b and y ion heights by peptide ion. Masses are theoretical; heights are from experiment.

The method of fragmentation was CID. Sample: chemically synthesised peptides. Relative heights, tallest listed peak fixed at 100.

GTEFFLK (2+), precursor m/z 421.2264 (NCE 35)
<pre>
147.113/7 <y1>
159.076/22 <b2>
260.197/6 <y2>
288.119/4 <b3>
342.192/6 <y5 2+>
392.716/6 <y6 2+>
407.265/8 <y3>
435.187/2 <b4>
554.334/37 <y4>
582.256/4 <b5>
683.376/100 <y5>
695.340/14 <b6>
784.424/1 <y6>
</pre>

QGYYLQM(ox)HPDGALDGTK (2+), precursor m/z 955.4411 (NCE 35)
<pre>
305.182/36 <y3>
349.151/3 <b3>
420.209/8 <y4>
437.219/1 <y9 2+>
505.749/1 <y10 2+>
512.214/2 <b4>
519.229/1 <b8 2+>
533.293/7 <y5>
567.755/1 <b9 2+>
579.266/2 <y11 2+>
604.330/4 <y6>
625.269/5 <b10 2+>
625.298/5 <b5>
643.296/5 <y12 2+>
661.352/68 <y7>
689.298/1 <b12 2+>
699.838/9 <y13 2+>
745.840/1 <b13 2+>
753.357/3 <b6>
776.378/6 <y8>
781.369/18 <y14 2+>
803.354/3 <b14 2+>
862.901/9 <y15 2+>
873.431/100 <y9>
882.388/10 <b16 2+>
891.412/24 <y16 2+>
900.392/5 <b7>
1010.490/30 <y10>
1037.451/18 <b8>
1134.504/2 <b9>
1157.526/28 <y11>
1249.531/12 <b10>
1285.584/15 <y12>
1306.552/2 <b11>
1377.589/3 <b12>
1398.668/10 <y13>
1490.673/2 <b13>
1561.732/2 <y14>
1605.700/26 <b14>
1662.722/1 <b15>
1724.795/1 <y15>
1763.769/1 <b16>
1781.816/1 <y16>
</pre>

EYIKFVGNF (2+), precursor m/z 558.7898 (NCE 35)
<pre>
166.086/63 <y1>
280.129/13 <y2>
293.113/19 <b2>
337.151/100 <y3>
356.195/1 <y6 2+>
406.197/8 <b3>
412.737/15 <y7 2+>
419.229/8 <b7 2+>
436.219/25 <y4>
494.269/4 <y8 2+>
534.292/6 <b4>
583.287/43 <y5>
681.361/3 <b5>
711.382/100 <y6>
780.429/31 <b6>
824.466/39 <y7>
837.451/7 <b7>
951.493/19 <b8>
987.530/2 <y8>
</pre>

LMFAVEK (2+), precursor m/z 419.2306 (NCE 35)
<pre>
147.113/1 <y1>
245.132/24 <b2>
276.155/1 <y2>
297.168/1 <y5 2+>
362.689/1 <y6 2+>
375.224/2 <y3>
392.200/2 <b3>
446.261/4 <y4>
463.237/1 <b4>
562.306/1 <b5>
593.329/100 <y5>
691.348/1 <b6>
724.370/9 <y6>
</pre>

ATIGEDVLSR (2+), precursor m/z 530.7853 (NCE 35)
<pre>
173.092/4 <b2>
175.119/2 <y1>
262.151/13 <y2>
286.176/1 <b3>
343.198/5 <b4>
359.690/1 <y6 2+>
375.235/15 <y3>
388.201/1 <y7 2+>
444.743/100 <y8 2+>
472.240/5 <b5>
474.303/7 <y4>
495.267/6 <y9 2+>
587.267/4 <b6>
589.330/21 <y5>
686.336/5 <b7>
718.373/17 <y6>
775.394/73 <y7>
799.420/8 <b8>
886.452/2 <b9>
888.479/27 <y8>
989.526/1 <y9>
</pre>

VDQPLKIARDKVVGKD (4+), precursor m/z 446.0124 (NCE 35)
<pre>
134.045/1 <y1>
215.103/4 <b2>
254.145/1 <y7 3+>
259.153/1 <y5 2+>
262.140/2 <y2>
306.179/1 <y8 3+>
319.161/2 <y3>
323.200/1 <y6 2+>
329.858/1 <y9 3+>
341.200/1 <b6 2+>
341.210/1 <b9 3+>
343.161/1 <b3>
367.552/2 <y10 3+>
379.552/2 <b10 3+>
380.714/2 <y7 2+>
410.251/3 <y11 3+>
418.230/5 <y4>
422.251/2 <b11 3+>
440.214/2 <b4>
455.273/1 <b12 3+>
480.296/20 <y13 3+>
488.296/1 <b13 3+>
494.283/2 <y9 2+>
511.311/6 <b9 2+>
517.298/73 <y5>
522.982/15 <y14 3+>
550.002/4 <b15 3+>
550.825/5 <y10 2+>
553.298/1 <b5>
561.325/100 <y15 3+>
568.825/2 <b10 2+>
614.872/2 <y11 2+>
632.872/6 <b11 2+>
645.393/1 <y6>
671.414/1 <y12 2+>
681.393/1 <b6>
682.406/1 <b12 2+>
719.941/7 <y13 2+>
760.420/1 <y7>
760.451/1 <b14 2+>
794.477/1 <b7>
865.514/1 <b8>
987.558/1 <y9>
1136.642/1 <b10>
</pre>

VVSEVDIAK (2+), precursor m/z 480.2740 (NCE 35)
<pre>
147.113/1 <y1>
199.144/29 <b2>
218.150/1 <y2>
223.634/1 <y4 2+>
273.168/1 <y5 2+>
286.176/2 <b3>
331.234/1 <y3>
337.690/1 <y6 2+>
381.206/3 <y7 2+>
415.219/2 <b4>
430.740/2 <y8 2+>
446.261/3 <y4>
514.287/2 <b5>
545.329/5 <y5>
629.314/1 <b6>
674.372/4 <y6>
742.398/1 <b7>
761.404/100 <y7>
813.435/1 <b8>
860.472/2 <y8>
</pre>